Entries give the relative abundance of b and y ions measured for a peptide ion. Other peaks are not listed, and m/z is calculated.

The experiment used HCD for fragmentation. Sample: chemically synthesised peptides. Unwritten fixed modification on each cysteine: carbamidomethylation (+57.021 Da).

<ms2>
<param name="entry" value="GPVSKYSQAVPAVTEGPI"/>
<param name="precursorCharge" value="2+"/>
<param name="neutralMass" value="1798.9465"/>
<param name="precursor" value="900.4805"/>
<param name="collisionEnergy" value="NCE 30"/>
<Mz>155.081 229.155 254.150 286.176 341.182 415.219 469.277 516.266 615.335 632.340 719.372 783.425 847.431 882.493 918.468 1017.536 1185.626 1284.695 1514.785 1571.806</Mz>
<RelativeIntensity>18 94 4 54 5 9 8 27 5 8 6 77 10 7 19 100 8 18 10 16</RelativeIntensity>
<annotation>"b2+" "y2+" "b3+" "y3+" "b4+" "y4+" "b5+" "y5+" "y6+" "b6+" "b7+" "y8+" "b8+" "y9+" "b9+" "b10+" "b12+" "b13+" "b15+" "b16+"</annotation>
</ms2>

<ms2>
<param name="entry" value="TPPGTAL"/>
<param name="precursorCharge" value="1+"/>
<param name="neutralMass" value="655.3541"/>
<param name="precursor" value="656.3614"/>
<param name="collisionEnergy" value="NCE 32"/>
<Mz>132.102 199.108 296.160 304.187 353.182 454.230 458.261 525.267 555.314</Mz>
<RelativeIntensity>3 18 3 3 5 8 100 6 32</RelativeIntensity>
<annotation>"y1+" "b2+" "b3+" "y3+" "b4+" "b5+" "y5+" "b6+" "y6+"</annotation>
</ms2>

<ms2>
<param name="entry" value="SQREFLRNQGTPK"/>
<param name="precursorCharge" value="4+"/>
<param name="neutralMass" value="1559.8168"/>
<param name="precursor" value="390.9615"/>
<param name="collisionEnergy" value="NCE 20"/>
<Mz>122.586 147.113 186.603 216.098 244.166 251.124 306.503 324.659 344.518 345.213 354.201 372.199 381.201 387.204 400.722 402.235 406.211 439.893 449.249 457.264 459.251 472.244 491.936 501.242 516.273 530.799 580.302 595.320 608.813 644.336 648.310 659.337</Mz>
<RelativeIntensity>2 5 4 9 31 9 1 5 2 6 3 9 3 49 21 8 7 6 100 58 2 4 75 8 15 23 7 6 19 1 5 7</RelativeIntensity>
<annotation>"y2++" "y1+" "b3++" "b2+" "y2+" "b4++" "b7+++" "b5++" "b8+++" "y3+" "y9+++" "b3+" "b6++" "b9+++" "y7++" "y4+" "b10+++" "b11+++" "y11+++" "y8++" "b7++" "b12+++" "y12+++" "b4+" "b8++" "y9++" "b9++" "y10++" "b10++" "y6+" "b5+" "b11++"</annotation>
</ms2>

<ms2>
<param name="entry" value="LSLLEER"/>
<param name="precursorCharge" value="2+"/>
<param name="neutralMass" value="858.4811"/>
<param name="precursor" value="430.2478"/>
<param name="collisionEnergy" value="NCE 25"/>
<Mz>175.119 201.123 273.648 304.162 314.207 330.190 373.706 427.292 433.204 546.288 659.372 746.404</Mz>
<RelativeIntensity>4 41 1 14 9 16 2 2 43 75 100 95</RelativeIntensity>
<annotation>"y1+" "b2+" "y4++" "y2+" "b3+" "y5++" "y6++" "b4+" "y3+" "y4+" "y5+" "y6+"</annotation>
</ms2>

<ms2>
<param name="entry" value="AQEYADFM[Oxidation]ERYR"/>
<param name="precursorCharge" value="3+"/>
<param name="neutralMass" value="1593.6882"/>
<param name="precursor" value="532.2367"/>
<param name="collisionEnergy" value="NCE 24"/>
<Mz>200.103 329.146 459.219 516.732 552.251 633.782 698.304 762.333</Mz>
<RelativeIntensity>23 5 6 5 13 32 100 2</RelativeIntensity>
<annotation>"b2+" "b3+" "y6++" "y7++" "y8++" "y9++" "y10++" "y11++"</annotation>
</ms2>

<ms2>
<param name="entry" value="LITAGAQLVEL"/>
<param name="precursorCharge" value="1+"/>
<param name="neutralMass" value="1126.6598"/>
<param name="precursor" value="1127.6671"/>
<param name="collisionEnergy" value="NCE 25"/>
<Mz>527.319 601.356 655.377 768.461 800.451 867.530 901.499 996.572</Mz>
<RelativeIntensity>19 22 81 100 5 93 14 71</RelativeIntensity>
<annotation>"b6+" "y5+" "b7+" "b8+" "y8+" "b9+" "y9+" "b10+"</annotation>
</ms2>

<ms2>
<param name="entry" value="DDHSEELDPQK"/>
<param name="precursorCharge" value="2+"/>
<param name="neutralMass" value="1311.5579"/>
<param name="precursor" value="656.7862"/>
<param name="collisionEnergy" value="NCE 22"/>
<Mz>147.113 368.120 372.224 455.152 487.251 541.759 584.195 599.273 600.335 713.237 729.378 826.321 858.420 941.348 945.452 1166.460</Mz>
<RelativeIntensity>6 16 100 7 9 44 5 20 5 8 7 10 8 93 21 7</RelativeIntensity>
<annotation>"y1+" "b3+" "y3+" "b4+" "y4+" "y9++" "b5+" "y10++" "y5+" "b6+" "y6+" "b7+" "y7+" "b8+" "y8+" "b10+"</annotation>
</ms2>